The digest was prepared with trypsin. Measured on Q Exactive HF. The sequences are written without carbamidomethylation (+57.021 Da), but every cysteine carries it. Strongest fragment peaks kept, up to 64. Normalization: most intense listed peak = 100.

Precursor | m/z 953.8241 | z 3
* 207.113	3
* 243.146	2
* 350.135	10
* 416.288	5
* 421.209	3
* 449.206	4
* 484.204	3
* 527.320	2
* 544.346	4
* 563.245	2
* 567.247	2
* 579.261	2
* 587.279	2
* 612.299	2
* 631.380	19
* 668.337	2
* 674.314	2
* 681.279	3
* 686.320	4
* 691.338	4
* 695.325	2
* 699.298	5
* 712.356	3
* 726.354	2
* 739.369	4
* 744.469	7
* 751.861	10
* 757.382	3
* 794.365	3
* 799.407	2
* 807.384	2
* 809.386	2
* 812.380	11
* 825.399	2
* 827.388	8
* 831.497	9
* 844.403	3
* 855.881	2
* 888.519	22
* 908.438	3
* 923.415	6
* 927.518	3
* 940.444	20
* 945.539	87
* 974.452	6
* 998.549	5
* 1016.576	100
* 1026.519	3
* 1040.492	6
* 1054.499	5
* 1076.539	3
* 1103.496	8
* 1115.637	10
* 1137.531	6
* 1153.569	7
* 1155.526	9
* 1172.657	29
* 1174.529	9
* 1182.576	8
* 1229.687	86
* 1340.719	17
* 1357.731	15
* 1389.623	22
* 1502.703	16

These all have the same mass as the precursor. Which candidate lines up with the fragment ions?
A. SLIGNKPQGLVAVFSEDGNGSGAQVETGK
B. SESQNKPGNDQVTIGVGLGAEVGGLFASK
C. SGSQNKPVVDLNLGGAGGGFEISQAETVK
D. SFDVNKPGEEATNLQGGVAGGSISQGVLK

SFDVNKPGEEATNLQGGVAGGSISQGVLK, labeled D. The b and y ions that match come to 0 for A, 1 for B, 0 for C and 24 for D.

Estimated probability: 99%
Assigned peaks:
416.288,y4
544.346,y5
631.380,y6
744.469,y7
831.497,y8
888.519,y9
945.539,y10
1016.576,y11
1115.637,y12
1172.657,y13
1229.687,y14
1357.731,y15
350.135,b3
449.206,b4
563.245,b5
691.338,b6
974.452,b9
1103.496,b10
1174.529,b11
1389.623,b13
695.325,b13 2+
1502.703,b14
751.861,b14 2+
844.403,b16 2+
527.320,y5-NH3
927.518,y10-H2O
998.549,y11-H2O
1340.719,y15-NH3
1076.539,y23-NH3 2+
674.314,b6-NH3
827.388,b8-H2O
579.261,b11-NH3 2+
686.320,b13-H2O 2+
807.384,b15-NH3 2+
207.113,a2
421.209,a4
243.146,NK internal
484.204,PGEEA internal